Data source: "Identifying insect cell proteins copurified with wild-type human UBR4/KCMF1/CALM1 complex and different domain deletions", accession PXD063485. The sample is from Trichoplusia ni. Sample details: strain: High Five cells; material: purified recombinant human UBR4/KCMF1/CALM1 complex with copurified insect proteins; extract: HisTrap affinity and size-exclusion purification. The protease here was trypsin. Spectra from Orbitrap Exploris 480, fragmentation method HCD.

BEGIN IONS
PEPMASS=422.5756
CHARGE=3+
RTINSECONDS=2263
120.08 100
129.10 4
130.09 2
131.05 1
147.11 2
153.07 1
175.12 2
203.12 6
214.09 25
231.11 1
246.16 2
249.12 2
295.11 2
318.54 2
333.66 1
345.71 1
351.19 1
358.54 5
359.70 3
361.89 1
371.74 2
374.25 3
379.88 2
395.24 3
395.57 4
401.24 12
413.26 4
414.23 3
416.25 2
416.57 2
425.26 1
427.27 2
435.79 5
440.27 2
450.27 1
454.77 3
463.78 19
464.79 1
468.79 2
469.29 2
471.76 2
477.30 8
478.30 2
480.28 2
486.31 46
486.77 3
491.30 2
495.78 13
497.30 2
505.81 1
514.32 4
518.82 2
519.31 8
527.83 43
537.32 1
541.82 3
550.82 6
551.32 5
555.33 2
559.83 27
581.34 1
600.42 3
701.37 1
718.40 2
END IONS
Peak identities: 147.11 y1, 374.25 y3, 600.42 y5, 435.79 y7^2, 486.31 y8^2, 559.83 y9^2, 295.11 b2, 333.66 b5^2, 129.10 y1-H2O, 130.09 y1-NH3, 427.27 y7-NH3^2, 477.30 y8-H2O^2, 527.83 y9-CH4SO^2, 550.82 y9-H2O^2, 551.32 y9-NH3^2, 231.11 b2-CH4SO, 401.24 precursor-CH4SO^3, 416.57 precursor-H2O^3, 120.08 F immonium
Rank 1: FM(ox)TNRLLARK 98%
Modified residues: oxidation on M2
Chemical formula: C55H96N18O14S
Calculated monoisotopic mass: 1264.7074 Da
Precursor error: -1.9 ppm
Matched intensity: 63%
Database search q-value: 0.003
Taxon: Trichoplusia ni